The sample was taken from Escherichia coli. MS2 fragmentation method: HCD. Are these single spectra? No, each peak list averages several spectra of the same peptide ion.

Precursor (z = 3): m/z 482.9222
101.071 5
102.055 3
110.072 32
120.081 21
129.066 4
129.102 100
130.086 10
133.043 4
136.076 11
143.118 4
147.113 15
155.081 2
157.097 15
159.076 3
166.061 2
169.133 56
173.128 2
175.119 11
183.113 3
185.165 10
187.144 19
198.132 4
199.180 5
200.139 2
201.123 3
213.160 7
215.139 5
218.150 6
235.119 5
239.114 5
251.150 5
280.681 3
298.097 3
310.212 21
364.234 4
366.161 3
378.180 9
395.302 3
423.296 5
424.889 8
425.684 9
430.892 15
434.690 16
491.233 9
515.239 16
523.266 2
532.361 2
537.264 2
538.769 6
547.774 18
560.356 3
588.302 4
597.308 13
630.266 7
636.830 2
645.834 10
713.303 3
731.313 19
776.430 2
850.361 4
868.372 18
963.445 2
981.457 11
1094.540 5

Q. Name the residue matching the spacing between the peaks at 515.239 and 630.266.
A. The distance between the peaks is 115.027, which fits the residue mass of aspartate (D), 115.027.

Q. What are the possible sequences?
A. GVPVILHTDHC[Carbamidomethyl]AK (99%)

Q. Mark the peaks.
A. a2 129.102 | imm. H 110.072 | int. PVI 310.212 | y6 731.313 | y7 868.372 | y9^2 547.774 | y7^2 434.690 | y4 515.239 | y1 147.113 | y11^3 430.892 | b2 157.097 | y10^2 597.308 | y8 981.457 | y11^2 645.834 | y1-17 130.086 | int. VI-28 185.165 | y8^2 491.233 | y7-18^2 425.684 | y3 378.180 | y5 630.266 | int. VI 213.160 | y9-18^2 538.769 | y2 218.150 | int. LH 251.150 | int. PVIL 423.296 | y9 1094.540 | int. HT 239.114 | y7-18 850.361 | y10-18^2 588.302 | int. ILH 364.234 | imm. C(cam) 133.043 | int. HC[Carbamidomethyl] 298.097 | int. PVILH 560.356 | y6-18 713.303 | y2-17 201.123 | y6^2 366.161 | y11-18^2 636.830 | y2-18 200.139 | y8-18 963.445